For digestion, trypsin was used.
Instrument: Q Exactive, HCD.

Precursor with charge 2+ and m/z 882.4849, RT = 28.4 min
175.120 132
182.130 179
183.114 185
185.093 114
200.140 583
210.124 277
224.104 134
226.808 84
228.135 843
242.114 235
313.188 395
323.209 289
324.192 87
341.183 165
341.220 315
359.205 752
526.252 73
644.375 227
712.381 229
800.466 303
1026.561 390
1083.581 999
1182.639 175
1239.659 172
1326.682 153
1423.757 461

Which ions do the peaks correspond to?
y11 1083.581, b2 228.135, y3 359.205, a2 200.140, y15 1423.757, y10 1026.561, b3 341.220, y8 800.466, b3-H2O 323.209, b2-H2O 210.124, internal PSG 242.114, y15²⁺ 712.381, y6 644.375, y12 1182.639, y13 1239.659, internal PSGV 341.183, internal PSG-H2O 224.104, y1 175.120, internal PS 185.093, b3-NH3 324.192

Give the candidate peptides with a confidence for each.
#1 QVLPSGVGPEGVTAIPSR, probability 99%

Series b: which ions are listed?
b2 and b3.

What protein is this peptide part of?
Phytase-like domain-containing protein (PHATRDRAFT_47612, B7G4A0), residues 383 to 400.

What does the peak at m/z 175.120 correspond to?
The signal at m/z 175.120 is annotated y1: the last residue (R), charge 1+.